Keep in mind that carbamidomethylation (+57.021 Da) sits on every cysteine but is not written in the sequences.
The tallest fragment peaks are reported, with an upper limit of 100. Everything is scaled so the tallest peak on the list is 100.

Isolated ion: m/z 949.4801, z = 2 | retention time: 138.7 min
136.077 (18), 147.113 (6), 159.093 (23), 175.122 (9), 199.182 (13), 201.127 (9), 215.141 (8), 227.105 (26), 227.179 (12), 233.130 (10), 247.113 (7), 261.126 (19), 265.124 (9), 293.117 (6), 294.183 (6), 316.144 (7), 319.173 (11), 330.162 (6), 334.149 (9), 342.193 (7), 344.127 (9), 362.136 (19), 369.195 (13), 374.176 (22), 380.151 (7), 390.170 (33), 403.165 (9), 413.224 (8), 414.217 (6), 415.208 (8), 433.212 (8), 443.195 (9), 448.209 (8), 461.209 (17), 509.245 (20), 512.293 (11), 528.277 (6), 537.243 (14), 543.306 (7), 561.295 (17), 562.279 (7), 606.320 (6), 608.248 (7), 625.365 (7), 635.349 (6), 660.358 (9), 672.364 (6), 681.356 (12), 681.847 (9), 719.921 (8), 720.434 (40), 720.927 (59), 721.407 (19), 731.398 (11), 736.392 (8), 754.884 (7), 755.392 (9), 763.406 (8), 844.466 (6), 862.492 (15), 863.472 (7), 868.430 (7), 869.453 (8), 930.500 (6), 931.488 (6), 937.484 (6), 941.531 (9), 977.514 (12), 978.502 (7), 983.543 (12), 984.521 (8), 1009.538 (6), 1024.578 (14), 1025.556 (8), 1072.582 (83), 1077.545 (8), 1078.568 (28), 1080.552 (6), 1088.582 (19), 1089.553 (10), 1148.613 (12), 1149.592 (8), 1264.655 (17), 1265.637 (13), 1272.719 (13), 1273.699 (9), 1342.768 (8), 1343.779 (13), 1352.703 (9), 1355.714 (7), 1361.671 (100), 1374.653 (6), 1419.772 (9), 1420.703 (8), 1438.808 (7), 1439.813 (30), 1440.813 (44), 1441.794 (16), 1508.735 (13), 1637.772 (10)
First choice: YPEFPWTDVQAEIFR [high, 90%]
Modified residues: none
Elemental formula: C91H124N20O25
Intensity explained: 31%
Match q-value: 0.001
Protein: Tubulin--tyrosine ligase-like protein 12 (TTLL12, Q14166)
Position in protein: 539-553
Protein's organism: Homo sapiens
Precursor neutral mass: 1896.946 Da
Order not fixed by the main ion series: Y1-P2, A11-F14
Peak annotations:
imm. Y 136.077
imm. W 159.093
y1 175.122
a2 233.130
b2 261.126
internal PEF 374.176
b3 390.170
internal WTD 403.165
a4 509.245
b4 537.243
y5 635.349
y11 2+ 681.356
y12 2+ 754.884
y12 2+ isotope 755.392
y6 763.406
y7-H2O 844.466
y7 862.492
y8 977.514
y9 1078.568
y10 1264.655
y11 1361.671
y12 1508.735
y13 1637.772

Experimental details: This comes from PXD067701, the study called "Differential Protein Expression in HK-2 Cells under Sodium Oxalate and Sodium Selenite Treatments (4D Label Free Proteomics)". The specimen is from Homo sapiens. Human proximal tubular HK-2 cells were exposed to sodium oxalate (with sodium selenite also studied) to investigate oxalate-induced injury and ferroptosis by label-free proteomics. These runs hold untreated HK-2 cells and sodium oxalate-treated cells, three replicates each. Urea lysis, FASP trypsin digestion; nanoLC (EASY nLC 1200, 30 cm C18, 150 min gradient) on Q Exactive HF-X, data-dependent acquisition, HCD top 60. Conditions of this sample: strain: HK-2; material: cells; treatment: sodium oxalate. Enzymatic digestion was performed using trypsin. Fragmentation by HCD.